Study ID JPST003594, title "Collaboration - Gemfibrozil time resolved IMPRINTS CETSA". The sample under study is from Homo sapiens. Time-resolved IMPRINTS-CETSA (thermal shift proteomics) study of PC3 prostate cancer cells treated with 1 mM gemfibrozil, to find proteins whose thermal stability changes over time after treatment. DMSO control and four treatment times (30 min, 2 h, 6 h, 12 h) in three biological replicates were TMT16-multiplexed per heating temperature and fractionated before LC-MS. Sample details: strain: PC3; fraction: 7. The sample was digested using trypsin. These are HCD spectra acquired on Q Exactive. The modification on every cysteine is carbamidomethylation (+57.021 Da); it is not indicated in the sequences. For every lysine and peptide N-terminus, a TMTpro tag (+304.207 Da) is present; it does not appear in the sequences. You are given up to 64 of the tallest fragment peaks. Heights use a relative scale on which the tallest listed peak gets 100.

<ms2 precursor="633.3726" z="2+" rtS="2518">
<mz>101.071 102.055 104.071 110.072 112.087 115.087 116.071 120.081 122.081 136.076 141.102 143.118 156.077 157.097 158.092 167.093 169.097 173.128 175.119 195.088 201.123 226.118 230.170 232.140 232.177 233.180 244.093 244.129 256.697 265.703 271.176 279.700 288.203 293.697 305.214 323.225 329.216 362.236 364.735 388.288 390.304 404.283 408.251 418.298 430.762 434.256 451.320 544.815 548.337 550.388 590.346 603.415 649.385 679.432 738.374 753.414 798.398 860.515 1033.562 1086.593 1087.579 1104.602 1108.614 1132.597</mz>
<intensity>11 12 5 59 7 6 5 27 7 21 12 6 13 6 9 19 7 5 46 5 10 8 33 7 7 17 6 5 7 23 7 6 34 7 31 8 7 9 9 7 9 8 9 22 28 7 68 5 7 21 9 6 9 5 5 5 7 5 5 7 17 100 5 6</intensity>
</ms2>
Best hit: GSVTLSEIR
Confidence: 90%
Monoisotopic mass: 1264.7312 Da | Share of listed intensity explained: 19% | Cleavages seen: 5 of 8 | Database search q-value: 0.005 | Protein match: Anillin (ANLN, Q9NQW6) | Neutral mass: 1264.731 Da
Peak identities:
- 102.055: immonium E
- 112.087: immonium R-NH3
- 158.092: y1-NH3
- 175.119: y1
- 244.129: y4-NH3^2
- 271.176: y2-NH3
- 288.203: y2
- 305.214: intact tag
- 362.236: b1
- 548.337: b3
- 649.385: b4